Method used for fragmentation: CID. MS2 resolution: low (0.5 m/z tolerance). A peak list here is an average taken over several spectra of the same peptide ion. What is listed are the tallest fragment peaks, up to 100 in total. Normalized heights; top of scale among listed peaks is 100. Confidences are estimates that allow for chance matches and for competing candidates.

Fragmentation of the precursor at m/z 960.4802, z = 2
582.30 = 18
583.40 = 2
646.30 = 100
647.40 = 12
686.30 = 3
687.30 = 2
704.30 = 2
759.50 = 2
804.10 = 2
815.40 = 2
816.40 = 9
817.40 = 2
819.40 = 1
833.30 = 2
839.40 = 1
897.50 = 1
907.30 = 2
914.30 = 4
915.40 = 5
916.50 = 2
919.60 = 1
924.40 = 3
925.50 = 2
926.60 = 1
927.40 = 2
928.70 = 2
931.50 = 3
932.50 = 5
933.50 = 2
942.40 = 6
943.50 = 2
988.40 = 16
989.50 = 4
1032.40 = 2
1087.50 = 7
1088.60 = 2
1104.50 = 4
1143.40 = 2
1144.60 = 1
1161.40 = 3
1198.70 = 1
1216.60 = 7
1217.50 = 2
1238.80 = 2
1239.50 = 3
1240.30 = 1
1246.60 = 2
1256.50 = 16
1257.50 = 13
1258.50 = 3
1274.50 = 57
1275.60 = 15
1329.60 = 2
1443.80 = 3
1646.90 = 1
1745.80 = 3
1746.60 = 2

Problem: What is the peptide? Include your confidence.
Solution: EIAYNIEVGDGIPQM(+15.99)VR
Chance of being right: 99%

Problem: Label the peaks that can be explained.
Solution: 646.30 y_5 | 759.50 y_6 | 816.40 y_7 | 931.50 y_8 | 988.40 y_9 | 1216.60 y_11 | 1329.60 y_12 | 1443.80 y_13 | 833.30 b_7 | 932.50 b_8 | 989.50 b_9 | 1104.50 b_10 | 1161.40 b_11 | 1274.50 b_12 | 1745.80 b_16 | 686.30 b_6-H2O | 815.40 b_7-H2O | 915.40 b_8-NH3 | 1256.50 b_12-H2O | 1246.60 a_12 | 647.40 y_5 13C | 817.40 y_7 13C | 916.50 b_8-NH3 13C | 933.50 b_8 13C | 1217.50 y_11 13C | 1257.50 b_12-H2O 13C | 1275.60 b_12 13C

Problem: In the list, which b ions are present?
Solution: b7, b8, b9, b10, b11, b12 and b16.

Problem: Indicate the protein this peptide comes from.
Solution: Sterol 24-C-methyltransferase erg6 (erg6, O14321), residues 245 to 261.

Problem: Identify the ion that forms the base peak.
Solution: It is y_5 at m/z 646.30: the last 5 residues (PQMVR), charge 1+.

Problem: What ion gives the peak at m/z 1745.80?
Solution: Peak m/z 1745.80 -> b_16: the first 16 residues (EIAYNIEVGDGIPQMV), charge 1+.